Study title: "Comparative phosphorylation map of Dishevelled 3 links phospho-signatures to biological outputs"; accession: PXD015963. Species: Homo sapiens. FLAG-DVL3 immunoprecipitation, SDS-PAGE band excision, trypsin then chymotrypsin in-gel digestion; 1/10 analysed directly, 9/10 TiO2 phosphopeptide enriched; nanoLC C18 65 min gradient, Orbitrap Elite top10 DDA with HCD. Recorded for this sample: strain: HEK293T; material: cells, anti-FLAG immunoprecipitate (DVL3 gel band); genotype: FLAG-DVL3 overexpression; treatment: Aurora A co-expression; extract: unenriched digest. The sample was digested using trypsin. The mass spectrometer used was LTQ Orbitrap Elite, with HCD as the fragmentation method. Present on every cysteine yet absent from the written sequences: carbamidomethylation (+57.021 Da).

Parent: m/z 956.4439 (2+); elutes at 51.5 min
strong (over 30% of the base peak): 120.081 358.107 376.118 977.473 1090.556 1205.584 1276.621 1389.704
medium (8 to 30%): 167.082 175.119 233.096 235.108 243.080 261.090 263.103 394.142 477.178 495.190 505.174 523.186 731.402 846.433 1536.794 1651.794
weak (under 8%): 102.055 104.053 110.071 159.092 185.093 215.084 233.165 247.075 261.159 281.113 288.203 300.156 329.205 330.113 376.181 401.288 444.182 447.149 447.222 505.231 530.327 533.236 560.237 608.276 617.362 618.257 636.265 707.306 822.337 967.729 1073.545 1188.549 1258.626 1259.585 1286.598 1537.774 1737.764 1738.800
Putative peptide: EMDFLADLMDNSELIR
Confidence: high, 99%
Could also be: none found
Precursor mass error: -1.1 ppm; Source protein: 116 kDa U5 small nuclear ribonucleoprotein component (EFTUD2, Q15029); Protein positions: 115-130; Organism: Homo sapiens; Termini: one end was not made by the enzyme
Ions assigned:
y11	1276.621
y10	1205.584
immonium F	120.081
y8	977.473
b3-H2O	358.107
y9	1090.556
b3	376.118
y12	1389.704
y7	846.433
y6	731.402
y1	175.119
b2-H2O	243.080
a2	233.096
a4	495.190
b4-H2O	505.174
int. DF-CO	235.108
b4	523.186
int. DF	263.103
y14	1651.794
int. MDF	394.142
b2	261.090
b15	1737.764
int. FL-CO	233.165
y3	401.288
a1	102.055
int. MD	247.075
a5	608.276
int. FL	261.159
int. LAD	300.156
y5	617.362
y11-NH3	1259.585
y2	288.203
b7	822.337
int. DFLA	447.222
b5-H2O	618.257
y10-NH3	1188.549
y4	530.327
immonium M	104.053
b5	636.265
b6	707.306